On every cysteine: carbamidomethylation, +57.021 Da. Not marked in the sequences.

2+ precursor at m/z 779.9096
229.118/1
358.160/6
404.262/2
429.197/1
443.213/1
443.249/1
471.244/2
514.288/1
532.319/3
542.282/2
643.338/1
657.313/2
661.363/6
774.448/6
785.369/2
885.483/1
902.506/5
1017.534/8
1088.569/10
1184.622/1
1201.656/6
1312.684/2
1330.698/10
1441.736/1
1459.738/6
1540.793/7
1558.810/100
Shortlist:
1. VEELADQLEQTKR (99%)
Mods: none
Chemical formula: C65H111N19O25
Theoretical neutral mass: 1557.7999 Da
Mass error: +3.1 ppm
Cleavages seen: 10 of 12
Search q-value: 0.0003
Protein: Myosin-9 (Myh9, Q8VDD5)
Residues: 1198-1210
Organism: Mus musculus
Measured neutral mass: 1557.805 Da
Peak assignments: [(404.262, "y3"), (532.319, "y4"), (661.363, "y5"), (774.448, "y6"), (902.506, "y7"), (1017.534, "y8"), (1088.569, "y9"), (1201.656, "y10"), (1330.698, "y11"), (1459.738, "y12"), (229.118, "b2"), (358.160, "b3"), (471.244, "b4"), (542.282, "b5"), (657.313, "b6"), (785.369, "b7"), (885.483, "y7-NH3"), (1184.622, "y10-NH3"), (1312.684, "y11-H2O"), (1441.736, "y12-H2O"), (443.249, "a4"), (514.288, "a5"), (1558.810, "p"), (429.197, "int. ELAD"), (443.213, "int. EELA")]

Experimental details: Sample origin: Mus musculus. Experimental condition: material: bone marrow myeloma cells; treatment: immunoprecipitation with anti-YBX1 antibody; extract: YBX1 immunoprecipitate, in-gel trypsin digest. Peptides were generated by digestion with trypsin. Instrument: Q Exactive HF, CID.